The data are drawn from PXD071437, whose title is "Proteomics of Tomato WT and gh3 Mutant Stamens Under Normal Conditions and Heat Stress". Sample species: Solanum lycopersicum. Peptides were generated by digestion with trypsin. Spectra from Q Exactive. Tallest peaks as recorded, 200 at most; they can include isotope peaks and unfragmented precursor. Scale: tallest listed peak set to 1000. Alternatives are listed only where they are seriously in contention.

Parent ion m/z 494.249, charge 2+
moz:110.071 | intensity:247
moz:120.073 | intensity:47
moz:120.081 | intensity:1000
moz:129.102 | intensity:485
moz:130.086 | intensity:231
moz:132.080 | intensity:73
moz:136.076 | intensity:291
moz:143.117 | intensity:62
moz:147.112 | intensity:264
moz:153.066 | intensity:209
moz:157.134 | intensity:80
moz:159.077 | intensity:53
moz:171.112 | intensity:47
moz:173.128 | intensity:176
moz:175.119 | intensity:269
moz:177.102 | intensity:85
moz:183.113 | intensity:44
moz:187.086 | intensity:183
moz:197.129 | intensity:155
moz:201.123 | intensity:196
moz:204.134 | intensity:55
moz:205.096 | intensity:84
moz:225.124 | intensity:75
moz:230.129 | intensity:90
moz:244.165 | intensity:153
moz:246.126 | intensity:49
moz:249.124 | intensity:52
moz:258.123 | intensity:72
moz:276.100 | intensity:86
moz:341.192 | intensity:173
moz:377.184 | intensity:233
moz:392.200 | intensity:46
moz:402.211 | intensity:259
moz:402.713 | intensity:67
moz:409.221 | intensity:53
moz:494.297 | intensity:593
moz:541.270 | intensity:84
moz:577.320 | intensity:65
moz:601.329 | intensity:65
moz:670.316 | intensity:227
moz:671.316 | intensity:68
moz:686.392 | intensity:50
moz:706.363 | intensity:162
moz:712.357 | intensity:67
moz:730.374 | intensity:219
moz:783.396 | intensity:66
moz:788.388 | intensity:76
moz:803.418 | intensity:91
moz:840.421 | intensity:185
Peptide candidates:
1) FGLEEAHGK | confident, 99%
Theoretical neutral mass: 986.4821 Da
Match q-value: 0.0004
Organism: Solanum lycopersicum
Precursor neutral mass: 986.483 Da
Order taken from the database: E5-A6
Ion assignments:
imm. H 110.071
imm. F 120.081
y1-H2O 129.102
y1-NH3 130.086
int. GL-CO 143.117
y1 147.112
int. GL 171.112
a2 177.102
b2-H2O 187.086
y2 204.134
b2 205.096
y3 341.192
y7(2+) 392.200
y5 541.270
y6 670.316
y6 M+1 671.316
y7 783.396
y8 840.421